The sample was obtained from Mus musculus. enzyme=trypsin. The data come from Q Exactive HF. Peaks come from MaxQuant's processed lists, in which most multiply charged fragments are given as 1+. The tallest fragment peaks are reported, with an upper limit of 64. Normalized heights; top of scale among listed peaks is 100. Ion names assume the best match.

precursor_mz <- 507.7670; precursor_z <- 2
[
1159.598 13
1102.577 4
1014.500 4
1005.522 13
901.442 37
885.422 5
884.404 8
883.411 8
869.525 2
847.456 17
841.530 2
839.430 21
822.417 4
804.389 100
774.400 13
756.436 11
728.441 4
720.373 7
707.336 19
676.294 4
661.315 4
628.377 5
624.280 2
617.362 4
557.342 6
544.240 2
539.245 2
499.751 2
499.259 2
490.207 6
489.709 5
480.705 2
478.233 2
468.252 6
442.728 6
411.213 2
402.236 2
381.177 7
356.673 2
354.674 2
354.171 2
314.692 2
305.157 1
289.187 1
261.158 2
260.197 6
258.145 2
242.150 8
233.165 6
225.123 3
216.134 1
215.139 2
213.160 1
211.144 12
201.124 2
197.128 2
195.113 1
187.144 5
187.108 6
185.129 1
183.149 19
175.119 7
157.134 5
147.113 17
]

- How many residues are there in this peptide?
  9 residues.

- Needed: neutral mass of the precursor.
  It comes to 1013.519 Da, via (m/z − 1.00728) × 2.

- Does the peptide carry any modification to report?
  No.

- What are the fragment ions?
  147.113 [y1], 261.158 [y2], 539.245 [y4], 707.336 [y6], 354.171 [y6^2], 804.389 [y7], 901.442 [y8], 211.144 [b2], 183.149 [a2], 195.113 [internal-PP], 381.177 [internal-PPAD], 478.233 [internal-PPPAD], 544.240 [internal-PPADY]

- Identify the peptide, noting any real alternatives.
  LPPPADYNK
How sure: 0.99

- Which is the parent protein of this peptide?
  RNA-binding protein FXR2 (Fxr2, Q9WVR4), residues 59 to 67.